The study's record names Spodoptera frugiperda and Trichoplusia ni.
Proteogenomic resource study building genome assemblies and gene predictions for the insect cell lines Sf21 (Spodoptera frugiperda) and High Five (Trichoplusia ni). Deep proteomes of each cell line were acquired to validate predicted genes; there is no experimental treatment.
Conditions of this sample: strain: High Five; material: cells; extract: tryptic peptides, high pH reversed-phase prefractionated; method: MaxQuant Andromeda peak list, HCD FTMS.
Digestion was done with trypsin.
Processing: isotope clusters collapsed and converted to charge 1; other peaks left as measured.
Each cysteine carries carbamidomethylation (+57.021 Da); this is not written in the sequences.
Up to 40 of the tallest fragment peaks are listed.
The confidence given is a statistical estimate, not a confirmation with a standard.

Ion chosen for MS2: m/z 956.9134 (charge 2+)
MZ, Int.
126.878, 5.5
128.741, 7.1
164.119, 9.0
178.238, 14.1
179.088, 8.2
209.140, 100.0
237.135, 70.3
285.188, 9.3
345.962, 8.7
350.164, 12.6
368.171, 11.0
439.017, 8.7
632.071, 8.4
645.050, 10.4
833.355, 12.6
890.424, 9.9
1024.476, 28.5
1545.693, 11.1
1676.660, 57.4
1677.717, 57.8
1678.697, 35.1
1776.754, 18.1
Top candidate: HVMEYNDLRDDFEMV, 0.60
What each peak is: a2 (209.140), b2 (237.135), y13 (1676.660), y8 (1024.476), b3-H2O (350.164), b3 (368.171)